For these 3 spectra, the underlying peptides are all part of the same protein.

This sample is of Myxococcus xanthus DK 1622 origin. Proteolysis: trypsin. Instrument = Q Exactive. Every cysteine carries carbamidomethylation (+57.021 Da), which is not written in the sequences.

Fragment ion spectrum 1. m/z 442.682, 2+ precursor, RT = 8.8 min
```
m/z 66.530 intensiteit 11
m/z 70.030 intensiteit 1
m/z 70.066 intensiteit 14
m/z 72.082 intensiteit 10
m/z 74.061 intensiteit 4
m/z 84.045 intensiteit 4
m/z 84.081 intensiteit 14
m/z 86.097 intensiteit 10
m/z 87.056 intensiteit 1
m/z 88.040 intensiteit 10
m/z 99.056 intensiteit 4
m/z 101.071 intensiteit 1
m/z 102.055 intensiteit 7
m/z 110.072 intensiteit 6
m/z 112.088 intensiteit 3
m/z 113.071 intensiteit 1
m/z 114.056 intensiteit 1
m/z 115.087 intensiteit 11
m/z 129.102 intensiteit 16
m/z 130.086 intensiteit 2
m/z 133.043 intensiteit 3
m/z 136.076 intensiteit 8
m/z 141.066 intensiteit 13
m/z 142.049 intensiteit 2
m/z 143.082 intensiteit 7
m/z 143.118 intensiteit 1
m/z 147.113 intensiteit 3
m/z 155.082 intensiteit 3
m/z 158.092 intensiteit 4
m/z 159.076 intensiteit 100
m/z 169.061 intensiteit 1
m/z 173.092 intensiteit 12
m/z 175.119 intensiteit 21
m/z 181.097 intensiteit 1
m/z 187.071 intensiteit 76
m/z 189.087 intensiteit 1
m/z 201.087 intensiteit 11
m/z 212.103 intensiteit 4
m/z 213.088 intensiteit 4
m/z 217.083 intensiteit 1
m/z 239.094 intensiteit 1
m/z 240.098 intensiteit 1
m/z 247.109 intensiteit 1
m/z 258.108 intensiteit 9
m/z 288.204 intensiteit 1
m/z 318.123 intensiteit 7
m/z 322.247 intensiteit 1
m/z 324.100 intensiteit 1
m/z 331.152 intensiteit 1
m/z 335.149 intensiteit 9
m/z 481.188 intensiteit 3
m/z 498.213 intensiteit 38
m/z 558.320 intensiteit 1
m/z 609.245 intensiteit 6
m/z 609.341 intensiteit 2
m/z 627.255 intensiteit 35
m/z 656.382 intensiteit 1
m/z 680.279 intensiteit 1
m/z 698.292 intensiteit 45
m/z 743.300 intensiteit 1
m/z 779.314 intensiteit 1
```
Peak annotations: 175.119 [y1]; 335.149 [y2]; 498.213 [y3]; 627.255 [y4]; 698.292 [y5]; 187.071 [b2]; 258.108 [b3]; 158.092 [y1-17]; 318.123 [y2-17]; 481.188 [y3-17]; 609.245 [y4-18]; 680.279 [y5-18]; 169.061 [b2-18]; 240.098 [b3-18]; 88.040 [a1]; 159.076 [a2]; 115.087 [internal AA-28]; 143.082 [internal AA]; 173.092 [internal AE-28]; 201.087 [internal AE]; 324.100 [internal YC]; 84.045 [immonium E-18]; 102.055 [immonium E]; 112.088 [immonium R-17]; 133.043 [immonium C(cam)]; 136.076 [immonium Y]
Call: DAAEYCR
Match probability: 0.99

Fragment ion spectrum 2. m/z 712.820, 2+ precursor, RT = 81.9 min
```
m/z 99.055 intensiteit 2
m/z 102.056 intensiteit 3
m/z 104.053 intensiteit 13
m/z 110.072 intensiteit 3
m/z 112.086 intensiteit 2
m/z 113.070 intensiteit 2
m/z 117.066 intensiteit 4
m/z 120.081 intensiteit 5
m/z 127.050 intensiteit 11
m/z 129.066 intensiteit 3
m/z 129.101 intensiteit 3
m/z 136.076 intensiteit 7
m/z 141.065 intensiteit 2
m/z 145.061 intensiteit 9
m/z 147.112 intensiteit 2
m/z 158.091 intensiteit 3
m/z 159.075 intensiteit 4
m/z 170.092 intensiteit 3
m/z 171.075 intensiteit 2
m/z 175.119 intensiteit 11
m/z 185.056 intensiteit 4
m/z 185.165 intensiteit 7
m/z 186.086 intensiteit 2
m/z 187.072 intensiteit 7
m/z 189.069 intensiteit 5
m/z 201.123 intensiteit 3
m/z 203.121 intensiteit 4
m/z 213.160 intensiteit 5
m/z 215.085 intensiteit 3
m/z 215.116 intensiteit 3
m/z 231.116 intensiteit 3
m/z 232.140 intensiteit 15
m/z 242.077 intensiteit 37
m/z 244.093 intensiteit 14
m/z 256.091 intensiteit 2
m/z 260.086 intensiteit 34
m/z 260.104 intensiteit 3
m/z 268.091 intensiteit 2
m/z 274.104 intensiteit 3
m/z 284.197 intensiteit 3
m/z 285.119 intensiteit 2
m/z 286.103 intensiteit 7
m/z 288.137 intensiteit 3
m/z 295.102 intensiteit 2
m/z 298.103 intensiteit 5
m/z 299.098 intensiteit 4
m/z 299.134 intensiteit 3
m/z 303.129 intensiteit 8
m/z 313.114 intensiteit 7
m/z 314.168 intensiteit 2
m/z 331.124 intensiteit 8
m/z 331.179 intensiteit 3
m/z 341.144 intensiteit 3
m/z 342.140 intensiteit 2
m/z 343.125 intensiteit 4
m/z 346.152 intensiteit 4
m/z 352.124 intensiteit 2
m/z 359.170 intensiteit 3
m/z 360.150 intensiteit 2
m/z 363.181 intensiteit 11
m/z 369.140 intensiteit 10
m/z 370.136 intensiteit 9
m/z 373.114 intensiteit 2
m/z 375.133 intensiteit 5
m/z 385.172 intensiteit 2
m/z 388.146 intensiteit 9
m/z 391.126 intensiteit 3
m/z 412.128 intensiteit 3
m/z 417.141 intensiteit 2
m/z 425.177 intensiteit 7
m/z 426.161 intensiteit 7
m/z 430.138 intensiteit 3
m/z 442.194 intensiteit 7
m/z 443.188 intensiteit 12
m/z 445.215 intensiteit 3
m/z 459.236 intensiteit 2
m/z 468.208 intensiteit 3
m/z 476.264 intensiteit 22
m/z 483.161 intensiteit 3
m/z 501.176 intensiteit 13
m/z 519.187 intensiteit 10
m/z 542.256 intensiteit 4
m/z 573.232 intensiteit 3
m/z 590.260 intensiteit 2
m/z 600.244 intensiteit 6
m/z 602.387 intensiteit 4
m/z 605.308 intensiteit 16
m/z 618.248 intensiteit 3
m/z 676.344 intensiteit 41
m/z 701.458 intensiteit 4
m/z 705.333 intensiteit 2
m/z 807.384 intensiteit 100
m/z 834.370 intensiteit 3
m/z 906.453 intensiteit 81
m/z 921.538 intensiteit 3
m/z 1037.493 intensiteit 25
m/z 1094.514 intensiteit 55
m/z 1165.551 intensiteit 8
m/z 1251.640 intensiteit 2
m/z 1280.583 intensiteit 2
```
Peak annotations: 175.119 [y1]; 232.140 [y2]; 363.181 [y3]; 476.264 [y4]; 605.308 [y5]; 676.344 [y6]; 807.384 [y7]; 906.453 [y8]; 1037.493 [y9]; 1094.514 [y10]; 1165.551 [y11]; 1280.583 [y12]; 145.061 [b2]; 260.086 [b3]; 331.124 [b4]; 388.146 [b5]; 519.187 [b6]; 618.248 [b7]; 158.091 [y1-17]; 215.116 [y2-17]; 346.152 [y3-17]; 459.236 [y4-17]; 445.215 [y8-17^2+]; 127.050 [b2-18]; 242.077 [b3-18]; 313.114 [b4-18]; 370.136 [b5-18]; 501.176 [b6-18]; 600.244 [b7-18]; 117.066 [a2]; 303.129 [a4]; 360.150 [a5]; 590.260 [a7]; 129.066 [internal AG]; 159.075 [internal DA-28]; 187.072 [internal DA]; 189.069 [internal GM]; 203.121 [internal MV-28]; 231.116 [internal MV]; 244.093 [internal DAG]; 256.091 [internal SDA-18]; 260.104 [internal AGM]; 274.104 [internal SDA]; 288.137 [internal GMV]; 314.168 [internal AEL]; 375.133 [internal DAGM]; 102.056 [immonium E]; 104.053 [immonium M]; 112.086 [immonium R-17]
Call: GSDAGMVMAELMGR
Match probability: 0.99
Looks chimeric with: VLAMDGTSISGGEGYVTAGLLK, charge 3, m/z 713.70; its peaks: 147.112 [y1]; 213.160 [b2]; 284.197 [b3]; 602.387 [y6]; 701.458 [y7]; 921.538 [y9]

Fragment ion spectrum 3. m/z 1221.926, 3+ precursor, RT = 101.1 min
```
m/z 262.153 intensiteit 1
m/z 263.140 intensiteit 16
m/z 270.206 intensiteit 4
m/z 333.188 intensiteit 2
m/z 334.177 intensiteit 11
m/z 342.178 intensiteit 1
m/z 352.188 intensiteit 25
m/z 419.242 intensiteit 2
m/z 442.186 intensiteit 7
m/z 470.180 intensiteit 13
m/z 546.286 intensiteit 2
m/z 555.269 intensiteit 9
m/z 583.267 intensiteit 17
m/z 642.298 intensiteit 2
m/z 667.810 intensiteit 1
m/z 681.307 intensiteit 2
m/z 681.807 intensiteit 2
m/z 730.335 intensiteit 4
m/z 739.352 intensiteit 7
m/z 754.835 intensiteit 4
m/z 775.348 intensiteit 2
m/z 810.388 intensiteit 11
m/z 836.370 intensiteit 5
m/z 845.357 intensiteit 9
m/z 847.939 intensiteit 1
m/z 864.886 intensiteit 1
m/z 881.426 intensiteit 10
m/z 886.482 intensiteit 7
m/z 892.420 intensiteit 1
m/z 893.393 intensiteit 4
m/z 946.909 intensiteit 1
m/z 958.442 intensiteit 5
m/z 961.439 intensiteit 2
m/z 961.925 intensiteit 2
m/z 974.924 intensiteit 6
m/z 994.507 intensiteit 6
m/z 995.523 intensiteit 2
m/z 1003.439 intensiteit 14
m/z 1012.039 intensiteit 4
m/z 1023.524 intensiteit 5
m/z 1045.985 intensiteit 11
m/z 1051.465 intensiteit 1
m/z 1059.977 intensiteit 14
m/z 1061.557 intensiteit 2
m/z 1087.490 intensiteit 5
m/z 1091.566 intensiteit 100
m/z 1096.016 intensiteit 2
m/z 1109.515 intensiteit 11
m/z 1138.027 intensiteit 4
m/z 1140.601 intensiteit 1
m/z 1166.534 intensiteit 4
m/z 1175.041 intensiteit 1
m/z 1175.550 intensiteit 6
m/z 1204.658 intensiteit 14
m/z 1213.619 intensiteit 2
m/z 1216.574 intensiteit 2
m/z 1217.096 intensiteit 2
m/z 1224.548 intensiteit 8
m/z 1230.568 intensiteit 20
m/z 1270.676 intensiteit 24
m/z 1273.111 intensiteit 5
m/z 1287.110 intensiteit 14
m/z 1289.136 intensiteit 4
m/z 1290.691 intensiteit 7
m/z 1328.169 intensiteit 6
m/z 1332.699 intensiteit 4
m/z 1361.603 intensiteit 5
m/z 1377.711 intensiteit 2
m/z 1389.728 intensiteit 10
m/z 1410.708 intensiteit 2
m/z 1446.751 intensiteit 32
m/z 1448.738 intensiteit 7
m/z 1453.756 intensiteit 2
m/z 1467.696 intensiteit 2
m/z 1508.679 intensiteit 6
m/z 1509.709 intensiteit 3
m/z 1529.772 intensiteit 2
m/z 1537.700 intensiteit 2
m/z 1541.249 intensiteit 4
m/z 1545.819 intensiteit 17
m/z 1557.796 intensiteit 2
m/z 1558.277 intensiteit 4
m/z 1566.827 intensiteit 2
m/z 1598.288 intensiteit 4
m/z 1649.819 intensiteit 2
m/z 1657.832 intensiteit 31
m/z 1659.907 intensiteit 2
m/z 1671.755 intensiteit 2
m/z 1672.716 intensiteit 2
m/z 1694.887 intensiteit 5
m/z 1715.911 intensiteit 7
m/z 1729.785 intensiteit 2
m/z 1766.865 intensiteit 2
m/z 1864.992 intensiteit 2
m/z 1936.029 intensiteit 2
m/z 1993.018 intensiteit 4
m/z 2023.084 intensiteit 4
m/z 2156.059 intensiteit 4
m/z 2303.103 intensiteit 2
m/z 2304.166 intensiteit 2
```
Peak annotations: 262.153 [y2]; 333.188 [y3]; 739.352 [y7]; 810.388 [y8]; 881.426 [y9]; 994.507 [y10]; 1091.566 [y11]; 546.286 [y11^2+]; 1204.658 [y12]; 1332.699 [y13]; 1389.728 [y14]; 1446.751 [y15]; 1545.819 [y16]; 1715.911 [y18]; 1936.029 [y20]; 1993.018 [y21]; 2156.059 [y22]; 1289.136 [y25^2+]; 1467.696 [y28^2+]; 1541.249 [y29^2+]; 470.180 [b5]; 583.267 [b6]; 730.335 [b7]; 845.357 [b8]; 958.442 [b9]; 1087.490 [b10]; 1224.548 [b11]; 1361.603 [b12]; 681.307 [b12^2+]; 1508.679 [b13]; 754.835 [b13^2+]; 1671.755 [b14]; 836.370 [b14^2+]; 864.886 [b15^2+]; 893.393 [b16^2+]; 974.924 [b17^2+]; 1003.439 [b18^2+]; 1059.977 [b19^2+]; 1109.515 [b20^2+]; 1138.027 [b21^2+]; 1166.534 [b22^2+]; 1230.568 [b23^2+]; 1287.110 [b24^2+]; 1657.832 [y31-17^2+]; 1766.865 [y33-17^2+]; 442.186 [a5]; 555.269 [a6]; 334.177 [internal YGI]; 342.178 [internal VGGQ]; 681.807 [b12^2+ isotope]
Call: GGSMHIFDIEHHFYGGYGIVGGQIPLAAGMAFASR
Match probability: 0.99

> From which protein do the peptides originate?
Pyruvate dehydrogenase E1 component subunit alpha (pdhA, Q1D8Y8).

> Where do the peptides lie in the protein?
GSDAGMVMAELMGR (93-106), GGSMHIFDIEHHFYGGYGIVGGQIPLAAGMAFASR (115-149), DAAEYCR (237-243).

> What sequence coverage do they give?
56 of the 389 residues, or 14%.